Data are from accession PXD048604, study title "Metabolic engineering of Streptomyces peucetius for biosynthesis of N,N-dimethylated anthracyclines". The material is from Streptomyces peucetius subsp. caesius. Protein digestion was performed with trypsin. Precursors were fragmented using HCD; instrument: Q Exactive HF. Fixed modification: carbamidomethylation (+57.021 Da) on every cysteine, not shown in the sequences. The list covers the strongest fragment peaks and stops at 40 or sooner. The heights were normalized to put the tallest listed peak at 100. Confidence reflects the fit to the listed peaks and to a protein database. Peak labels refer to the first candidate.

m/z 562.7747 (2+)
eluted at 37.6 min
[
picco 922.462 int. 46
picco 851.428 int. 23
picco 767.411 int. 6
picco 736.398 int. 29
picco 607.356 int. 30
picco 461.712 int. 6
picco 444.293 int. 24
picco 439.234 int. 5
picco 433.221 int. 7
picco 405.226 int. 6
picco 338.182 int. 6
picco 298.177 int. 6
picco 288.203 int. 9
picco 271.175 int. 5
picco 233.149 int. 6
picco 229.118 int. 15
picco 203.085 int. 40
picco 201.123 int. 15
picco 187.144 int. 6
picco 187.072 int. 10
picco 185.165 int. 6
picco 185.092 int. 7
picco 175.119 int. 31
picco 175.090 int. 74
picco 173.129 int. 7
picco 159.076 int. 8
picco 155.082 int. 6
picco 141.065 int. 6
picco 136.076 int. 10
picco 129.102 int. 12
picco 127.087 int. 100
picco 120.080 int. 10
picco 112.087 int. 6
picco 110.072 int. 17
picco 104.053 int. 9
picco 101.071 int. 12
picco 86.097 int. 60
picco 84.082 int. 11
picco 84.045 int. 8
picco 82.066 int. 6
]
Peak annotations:
  84.05 imm(E-H2O)
  86.10 imm(L/I)
  104.05 imm(M)
  112.09 imm(R-NH3)
  136.08 imm(Y)
  159.08 AD-CO internal
  175.09 a2
  175.12 y1
  187.07 AD internal
  203.09 b2
  271.18 y2-NH3
  288.20 y2
  444.29 y4
  607.36 y5
  736.40 y6
  851.43 y7
  922.46 y8
Candidate: AMADEYGVLR
Posterior probability: 99%
Formula: C48H77N13O16S | Calculated mass: 1123.5332 Da | Mass error: +1.5 ppm | Cleavages seen: 7 of 9 | Taxon: Streptomyces peucetius | Neutral mass: 1123.535 Da